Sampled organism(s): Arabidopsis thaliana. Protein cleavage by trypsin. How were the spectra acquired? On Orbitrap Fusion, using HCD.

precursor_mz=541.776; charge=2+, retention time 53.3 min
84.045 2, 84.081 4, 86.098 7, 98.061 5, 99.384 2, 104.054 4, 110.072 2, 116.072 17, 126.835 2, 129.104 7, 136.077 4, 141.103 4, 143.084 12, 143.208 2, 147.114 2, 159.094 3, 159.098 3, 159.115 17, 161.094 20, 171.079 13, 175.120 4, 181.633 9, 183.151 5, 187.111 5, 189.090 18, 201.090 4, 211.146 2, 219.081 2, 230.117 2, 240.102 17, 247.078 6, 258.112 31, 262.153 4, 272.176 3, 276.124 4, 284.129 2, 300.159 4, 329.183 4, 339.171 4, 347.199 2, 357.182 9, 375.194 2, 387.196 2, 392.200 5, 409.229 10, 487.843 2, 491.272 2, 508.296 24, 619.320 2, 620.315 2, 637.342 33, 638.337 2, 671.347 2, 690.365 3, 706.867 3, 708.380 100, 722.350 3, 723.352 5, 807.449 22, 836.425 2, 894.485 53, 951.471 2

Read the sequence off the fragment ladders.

Precursor neutral mass is 1081.537 Da (m/z 541.776, charge state 2+).

y series, C-terminal end first, starting from the mass of water plus a proton (19.018):
y1 175.120: +156.102 = R
y2 262.153: +87.033 = S
y3 409.229: +147.076 = F
y4 508.296: +99.067 = V
y5 637.342: +129.046 = E
y6 708.380: +71.038 = A
y7 807.449: +99.069 = V
y8 894.485: +87.036 = S
From the final y ion to the whole peptide (MH+): 188.06 = a gap that could be G + M, or S + T

The b series is read from the N-terminus and starts from a proton (1.007):
b2 189.090: +188.083 = a gap that could be S + T
b3 276.124: +87.034 = S
b4 375.194: +99.070 = V

Sequence with mass gaps: [gap 188.083]SVAEVFSR.

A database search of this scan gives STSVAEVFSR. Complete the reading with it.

The gap of 188.083 is ST, calculated 188.080.
Its calculated mass is 1081.540 Da, and the precursor gives 1081.537.

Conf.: 99%
Ion assignments: immonium E-H2O (84.045) | int SV-CO (159.115) | a2 (161.094) | b2-H2O (171.079) | y1 (175.120) | int SV (187.111) | b2 (189.090) | int AE (201.090) | b3-H2O (258.112) | y2 (262.153) | b3 (276.124) | int VAE (300.159) | a4 (347.199) | b4-H2O (357.182) | b4 (375.194) | int SVAE (387.196) | y3-NH3 (392.200) | y3 (409.229) | y4-NH3 (491.272) | y4 (508.296) | y5-NH3 (620.315) | y5 (637.342) | y6-H2O (690.365) | y6 (708.380) | y7 (807.449) | y8 (894.485)